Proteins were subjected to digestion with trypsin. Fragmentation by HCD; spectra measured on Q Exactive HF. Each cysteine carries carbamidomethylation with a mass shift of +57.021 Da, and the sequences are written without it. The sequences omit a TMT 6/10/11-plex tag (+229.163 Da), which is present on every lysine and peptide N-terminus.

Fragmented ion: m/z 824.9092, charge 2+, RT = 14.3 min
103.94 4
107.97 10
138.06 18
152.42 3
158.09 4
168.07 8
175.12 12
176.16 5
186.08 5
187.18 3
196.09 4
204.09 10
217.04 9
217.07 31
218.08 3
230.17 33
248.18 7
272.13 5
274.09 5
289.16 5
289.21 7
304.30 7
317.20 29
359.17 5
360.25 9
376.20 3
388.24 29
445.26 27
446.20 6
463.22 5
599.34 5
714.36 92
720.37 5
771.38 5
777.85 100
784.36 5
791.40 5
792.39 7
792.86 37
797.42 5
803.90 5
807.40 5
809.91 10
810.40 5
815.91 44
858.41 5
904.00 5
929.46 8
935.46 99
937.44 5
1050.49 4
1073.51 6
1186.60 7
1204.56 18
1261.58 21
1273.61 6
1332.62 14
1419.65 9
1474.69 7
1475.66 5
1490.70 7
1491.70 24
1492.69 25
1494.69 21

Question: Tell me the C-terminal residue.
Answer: Arginine, symbol R.

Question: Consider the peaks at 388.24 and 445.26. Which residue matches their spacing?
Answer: Subtraction gives 57.02, which matches the residue mass of glycine (G) (57.02).

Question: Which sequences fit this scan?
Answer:
1. SAGPGDGSAGSISSGGR [99%]

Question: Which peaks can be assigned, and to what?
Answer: y11 (935.46), b6 (714.36), p-H2O++ (815.91), intact tag (230.17), b2 (388.24), b1 (317.20), b3 (445.26), y15 (1261.58), y14 (1204.56), y16 (1332.62), y1 (175.12), a2 (360.25), b9 (929.46), b12 (1186.60), a1 (289.21), b16 (1474.69), b11 (1073.51), y5-NH3 (446.20), b13 (1273.61), y9 (791.40), y3 (289.16), b5 (599.34), y4-NH3 (359.17), y8 (720.37), y5 (463.22), b8 (858.41), y3-NH3 (272.13), b7 (771.38), y1-NH3 (158.09), y12 (1050.49), y4 (376.20)

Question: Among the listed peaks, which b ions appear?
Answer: b1, b2, b3, b5, b6, b7, b8, b9, b11, b12, b13 and b16.